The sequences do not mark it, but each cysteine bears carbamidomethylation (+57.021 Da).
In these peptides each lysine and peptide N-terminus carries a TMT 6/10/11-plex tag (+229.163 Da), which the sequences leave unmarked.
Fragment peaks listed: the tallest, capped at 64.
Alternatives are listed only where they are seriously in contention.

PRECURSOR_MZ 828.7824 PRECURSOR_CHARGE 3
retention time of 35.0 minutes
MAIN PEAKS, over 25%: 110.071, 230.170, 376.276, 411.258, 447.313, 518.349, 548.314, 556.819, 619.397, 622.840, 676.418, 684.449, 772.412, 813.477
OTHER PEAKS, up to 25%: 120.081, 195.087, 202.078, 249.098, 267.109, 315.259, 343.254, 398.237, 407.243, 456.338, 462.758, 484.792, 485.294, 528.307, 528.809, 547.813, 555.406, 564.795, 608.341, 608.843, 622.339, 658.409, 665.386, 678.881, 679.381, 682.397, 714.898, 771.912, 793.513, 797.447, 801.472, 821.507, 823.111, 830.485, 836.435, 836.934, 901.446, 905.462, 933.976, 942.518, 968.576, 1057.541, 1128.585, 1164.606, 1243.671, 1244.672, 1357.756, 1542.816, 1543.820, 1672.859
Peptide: LLVEHFSGMIADEHGTAAK
Chance of being right: 99%
Calculated monoisotopic mass: 2483.3248 Da; Backbone bonds with an ion: 18 of 18; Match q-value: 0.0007; Protein: Sigma-54-dependent Fis family transcriptional regulator (EU348_21545, A0A411DTI8); Measured neutral mass: 2483.325 Da; Order not shown by the fragments: none
Matched peaks: {"imm. H": 110.071, "imm. F": 120.081, "internal HG": 195.087, "cleaved tag": 230.170, "internal EH-18": 249.098, "internal EH": 267.109, "a1": 315.259, "b1": 343.254, "y1": 376.276, "y6-18^2+": 398.237, "y6^2+": 407.243, "b5^2+": 411.258, "y2": 447.313, "b2": 456.338, "y7-18^2+": 462.758, "b6^2+": 484.792, "b6^2+ iso1": 485.294, "y3": 518.349, "b7^2+": 528.307, "b7^2+ iso1": 528.809, "b8-18^2+": 547.813, "b8-18^2+ iso1": 548.314, "b3": 555.406, "b8^2+": 556.819, "y9^2+": 564.795, "y4": 619.397, "b9^2+": 622.339, "b9^2+ iso1": 622.840, "y5-18": 658.409, "y5": 676.418, "b10^2+": 678.881, "b10^2+ iso1": 679.381, "b4": 684.449, "b12^2+": 771.912, "a5": 793.513, "y6": 813.477, "b5": 821.507, "parent-17^3+": 823.111, "b13^2+": 836.435, "b13^2+ iso1": 836.934, "y7": 942.518, "b6": 968.576, "y8": 1057.541, "y9": 1128.585, "b9": 1243.671, "b9 iso1": 1244.672, "b12": 1542.816}

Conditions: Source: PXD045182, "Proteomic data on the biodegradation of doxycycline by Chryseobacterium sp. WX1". In terms of species, the sample is from Chryseobacterium sp. P567. Sample conditions: strain: WX1; material: cells; time: 24 h; medium: doxycycline degradation medium. The protease used was trypsin. Mass spectrometer Orbitrap Exploris 480, fragmentation HCD.